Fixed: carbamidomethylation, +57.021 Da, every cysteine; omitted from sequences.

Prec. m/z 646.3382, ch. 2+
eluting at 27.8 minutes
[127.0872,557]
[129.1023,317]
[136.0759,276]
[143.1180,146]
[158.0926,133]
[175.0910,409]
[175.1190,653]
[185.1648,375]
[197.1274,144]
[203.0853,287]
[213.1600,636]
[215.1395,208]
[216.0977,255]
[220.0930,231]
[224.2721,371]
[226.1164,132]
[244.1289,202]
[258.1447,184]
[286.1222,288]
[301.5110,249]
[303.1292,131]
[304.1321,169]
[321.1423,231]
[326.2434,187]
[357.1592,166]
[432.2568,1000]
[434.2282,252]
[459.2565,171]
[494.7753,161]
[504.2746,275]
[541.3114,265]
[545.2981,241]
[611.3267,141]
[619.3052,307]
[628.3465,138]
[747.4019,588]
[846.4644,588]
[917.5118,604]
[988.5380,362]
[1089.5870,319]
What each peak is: 175.1190: y1 | 504.2746: y4 | 619.3052: y5 | 747.4019: y6 | 846.4644: y7 | 917.5118: y8 | 459.2565: y8^2+ | 988.5380: y9 | 494.7753: y9^2+ | 1089.5870: y10 | 545.2981: y10^2+ | 203.0853: b2 | 304.1321: b3 | 158.0926: y1-NH3 | 286.1222: b3-H2O | 357.1592: b4-H2O | 175.0910: a2 | 244.1289: int(KD)
Potential peptides:
1. AMTAAVKDEISR	0.99
Modifications: none
Molecular formula: C53H94N16O19S
Neutral mass: 1290.662 Da
Residues the ladder does not order: A1-M2, E9-S11

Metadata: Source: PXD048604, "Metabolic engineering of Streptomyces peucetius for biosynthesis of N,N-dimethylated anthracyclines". The specimen is from Streptomyces peucetius subsp. caesius. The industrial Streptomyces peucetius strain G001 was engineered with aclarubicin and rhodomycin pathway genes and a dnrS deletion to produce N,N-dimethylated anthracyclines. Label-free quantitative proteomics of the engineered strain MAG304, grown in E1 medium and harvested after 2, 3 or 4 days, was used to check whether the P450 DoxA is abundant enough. Digestion was done with trypsin. Acquired on Q Exactive HF with HCD.